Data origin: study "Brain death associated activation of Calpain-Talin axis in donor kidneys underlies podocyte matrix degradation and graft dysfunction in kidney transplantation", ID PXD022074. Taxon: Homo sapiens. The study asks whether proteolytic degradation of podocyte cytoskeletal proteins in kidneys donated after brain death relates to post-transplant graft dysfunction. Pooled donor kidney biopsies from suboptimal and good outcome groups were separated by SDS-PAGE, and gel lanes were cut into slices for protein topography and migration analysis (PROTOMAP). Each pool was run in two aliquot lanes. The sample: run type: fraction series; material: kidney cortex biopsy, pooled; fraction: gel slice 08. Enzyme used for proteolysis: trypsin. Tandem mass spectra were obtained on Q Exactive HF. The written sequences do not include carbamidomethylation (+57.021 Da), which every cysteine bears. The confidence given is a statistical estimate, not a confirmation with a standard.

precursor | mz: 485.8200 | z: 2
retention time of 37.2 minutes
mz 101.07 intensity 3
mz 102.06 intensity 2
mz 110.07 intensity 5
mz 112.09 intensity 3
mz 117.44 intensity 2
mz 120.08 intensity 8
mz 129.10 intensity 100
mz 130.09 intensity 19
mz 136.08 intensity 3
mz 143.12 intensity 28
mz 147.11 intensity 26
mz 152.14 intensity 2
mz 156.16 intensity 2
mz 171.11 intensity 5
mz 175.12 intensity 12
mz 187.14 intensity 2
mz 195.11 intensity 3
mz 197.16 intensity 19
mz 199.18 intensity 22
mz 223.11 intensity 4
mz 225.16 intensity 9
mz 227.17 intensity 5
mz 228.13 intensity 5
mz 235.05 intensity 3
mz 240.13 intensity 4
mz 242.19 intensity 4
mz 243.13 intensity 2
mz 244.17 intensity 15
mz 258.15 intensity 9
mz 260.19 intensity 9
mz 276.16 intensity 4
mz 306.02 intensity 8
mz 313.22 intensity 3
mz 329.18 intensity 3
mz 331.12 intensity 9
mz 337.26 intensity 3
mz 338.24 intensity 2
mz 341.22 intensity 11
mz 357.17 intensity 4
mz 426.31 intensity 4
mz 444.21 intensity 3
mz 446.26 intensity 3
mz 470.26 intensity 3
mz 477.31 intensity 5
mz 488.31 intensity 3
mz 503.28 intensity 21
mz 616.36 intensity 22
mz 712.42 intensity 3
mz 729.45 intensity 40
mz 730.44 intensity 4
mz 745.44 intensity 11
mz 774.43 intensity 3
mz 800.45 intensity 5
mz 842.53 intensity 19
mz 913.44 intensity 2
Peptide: KLILGGLEK, probability 0.99
Elemental formula: C45H83N11O12; Precursor mass error: +3.3 ppm; Cleavages seen: 7 of 8; Protein match: Microsomal triglyceride transfer protein large subunit (MTTP, P55157); Protein positions: 455-463
Matched peaks: 147.11 is y1, 276.16 is y2, 446.26 is y4, 503.28 is y5, 616.36 is y6, 729.45 is y7, 842.53 is y8, 242.19 is b2, 129.10 is y1-H2O, 130.09 is y1-NH3, 258.15 is y2-H2O, 712.42 is y7-NH3, 225.16 is b2-NH3, 337.26 is b3-H2O, 338.24 is b3-NH3, 477.31 is precursor-NH3 2+, 228.13 is int(LGG), 341.22 is int(ILGG), 357.17 is int(GGLE), 102.06 is immonium E